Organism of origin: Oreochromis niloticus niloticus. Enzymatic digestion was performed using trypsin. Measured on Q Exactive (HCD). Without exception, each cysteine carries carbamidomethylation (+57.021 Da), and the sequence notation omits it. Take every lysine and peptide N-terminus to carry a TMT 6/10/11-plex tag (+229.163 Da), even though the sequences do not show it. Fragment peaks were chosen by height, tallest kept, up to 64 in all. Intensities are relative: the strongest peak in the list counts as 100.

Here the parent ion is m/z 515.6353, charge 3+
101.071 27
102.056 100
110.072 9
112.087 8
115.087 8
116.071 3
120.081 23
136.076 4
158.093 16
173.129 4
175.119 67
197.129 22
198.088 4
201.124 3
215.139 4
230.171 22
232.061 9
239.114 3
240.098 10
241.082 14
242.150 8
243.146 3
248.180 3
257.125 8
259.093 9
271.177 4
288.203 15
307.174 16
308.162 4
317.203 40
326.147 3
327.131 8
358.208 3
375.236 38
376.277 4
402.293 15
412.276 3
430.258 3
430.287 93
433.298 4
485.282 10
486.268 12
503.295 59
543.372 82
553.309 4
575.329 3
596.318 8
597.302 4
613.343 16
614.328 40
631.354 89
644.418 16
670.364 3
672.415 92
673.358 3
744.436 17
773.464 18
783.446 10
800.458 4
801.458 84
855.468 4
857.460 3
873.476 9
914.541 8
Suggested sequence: SLLEEIQQSLR
Conf.: more likely than not
Competing matches: SILEEIQQSLR (less likely)
Leucine and isoleucine cannot be told apart here.
Labelled peaks (first sequence):
101.071,imm(Q)
102.056,imm(E)
112.087,imm(R-NH3)
158.093,y1-NH3
173.129,int SL-CO
175.119,y1
201.124,int SL
230.171,cleaved tag
241.082,int EE-H2O
242.150,int IQ
243.146,y4-H2O 2+
257.125,int QQ
259.093,int EE
271.177,y2-NH3
288.203,y2
307.174,y5-H2O 2+
317.203,b1
358.208,y3-NH3
375.236,y3
402.293,a2
412.276,b2-H2O
430.287,b2
485.282,y4-H2O
486.268,y4-NH3
503.295,y4
543.372,b3
613.343,y5-H2O
614.328,y5-NH3
631.354,y5
644.418,a4
672.415,b4
744.436,y6
773.464,a5
783.446,b5-H2O
801.458,b5
855.468,y7-H2O
873.476,y7
914.541,b6